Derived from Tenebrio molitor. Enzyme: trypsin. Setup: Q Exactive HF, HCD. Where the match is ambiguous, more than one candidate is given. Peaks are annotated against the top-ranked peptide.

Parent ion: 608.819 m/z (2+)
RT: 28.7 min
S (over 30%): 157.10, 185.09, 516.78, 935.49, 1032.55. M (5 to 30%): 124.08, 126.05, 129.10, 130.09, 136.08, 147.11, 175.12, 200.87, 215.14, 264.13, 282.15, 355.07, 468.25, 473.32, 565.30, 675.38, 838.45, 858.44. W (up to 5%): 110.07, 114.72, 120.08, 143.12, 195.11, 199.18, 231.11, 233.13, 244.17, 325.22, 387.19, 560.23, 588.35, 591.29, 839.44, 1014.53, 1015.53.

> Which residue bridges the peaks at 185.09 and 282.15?
Measured gap 97.06 versus residue mass 97.05: a match to proline (P).

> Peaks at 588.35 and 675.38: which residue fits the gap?
A residue mass of 87.03, that of serine (S), matches the observed gap of 87.03.

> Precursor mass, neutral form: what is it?
Using (m/z − 1.00728) × 2, the mass is 1215.623 Da.

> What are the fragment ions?
- imm(Y), 136.08
- a_2, 157.10
- y_1, 175.12
- b_2, 185.09
- int(PP), 195.11
- b_3-H2O, 264.13
- b_3, 282.15
- y_8(2+), 468.25
- y_4, 473.32
- y_9(2+), 516.78
- int(PPYSD), 560.23
- y_10(2+), 565.30
- y_5, 588.35
- y_6, 675.38
- y_7, 838.45
- y_8, 935.49
- y_9-H2O, 1014.53
- y_9-NH3, 1015.53
- y_9, 1032.55

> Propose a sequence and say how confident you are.
#1 SPPPYSDLGKR (confidence 0.99)

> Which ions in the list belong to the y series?
y1, y4, y5, y6, y7, y8, y9 and y10.

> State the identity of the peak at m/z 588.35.
Assignment for m/z 588.35: y_5, i.e. the last 5 residues (DLGKR), charge 1+.

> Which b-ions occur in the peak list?
b2 and b3.